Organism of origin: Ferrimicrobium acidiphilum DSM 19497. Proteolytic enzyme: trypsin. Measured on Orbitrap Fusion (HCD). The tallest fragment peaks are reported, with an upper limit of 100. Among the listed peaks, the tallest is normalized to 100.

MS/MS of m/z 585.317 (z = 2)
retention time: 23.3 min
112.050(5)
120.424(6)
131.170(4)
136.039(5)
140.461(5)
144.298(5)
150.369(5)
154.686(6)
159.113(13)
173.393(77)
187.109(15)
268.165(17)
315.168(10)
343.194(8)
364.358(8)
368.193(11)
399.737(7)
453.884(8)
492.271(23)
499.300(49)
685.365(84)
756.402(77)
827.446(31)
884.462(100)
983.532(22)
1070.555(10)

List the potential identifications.
VSVGAAGEPLGGR
Certainty: firm

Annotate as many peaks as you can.
159.11  a2
187.11  b2
268.17  b3-18
315.17  internal-SVGA
492.27  y11^2
499.30  y5
685.37  y7
756.40  y8
827.45  y9
884.46  y10
983.53  y11
1070.56  y12

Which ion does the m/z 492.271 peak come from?
Ion y11^2 is the peak at m/z 492.271: the last 11 residues (VGAAGEPLGGR), charge 2+.

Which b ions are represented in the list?
b2.

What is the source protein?
Threonine--tRNA ligase (thrZ, A0A0D8FXE8), residues 570 to 582.